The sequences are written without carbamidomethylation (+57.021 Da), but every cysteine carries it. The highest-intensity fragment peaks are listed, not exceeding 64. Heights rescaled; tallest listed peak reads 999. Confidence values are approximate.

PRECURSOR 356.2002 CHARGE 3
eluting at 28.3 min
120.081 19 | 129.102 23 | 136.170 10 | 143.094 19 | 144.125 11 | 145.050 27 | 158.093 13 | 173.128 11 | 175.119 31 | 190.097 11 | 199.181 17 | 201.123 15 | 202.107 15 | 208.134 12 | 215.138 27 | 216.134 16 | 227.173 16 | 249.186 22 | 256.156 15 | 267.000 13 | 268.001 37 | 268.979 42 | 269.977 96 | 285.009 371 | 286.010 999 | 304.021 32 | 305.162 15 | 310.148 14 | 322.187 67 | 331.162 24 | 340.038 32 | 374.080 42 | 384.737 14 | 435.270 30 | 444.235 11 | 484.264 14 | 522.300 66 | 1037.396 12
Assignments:
y1 175.119
y2 322.187
y3 435.270
y4 522.300
b2 216.134
b3 331.162
y1-NH3 158.093
y2-NH3 305.162
immonium F 120.081
Proposed sequence: SKDITSLFR, highly likely
Precursor mass error: -2.9 ppm
Share of listed intensity explained: 12%
Cleavages seen: 6 of 8
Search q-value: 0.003
Protein match: Phosphoinositide 3-kinase regulatory subunit 4 (PIK3R4, Q99570)
Location: 735-743

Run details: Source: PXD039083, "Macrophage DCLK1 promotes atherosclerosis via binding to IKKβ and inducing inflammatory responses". The sample was sourced from Homo sapiens. The sample: strain: HEK293T; material: cell lysate immunoprecipitate; genotype: Flag-DCLK1 overexpression; extract: co-immunoprecipitation. Proteins were subjected to digestion with trypsin. Fragment spectra were generated by HCD and measured on Q Exactive Plus.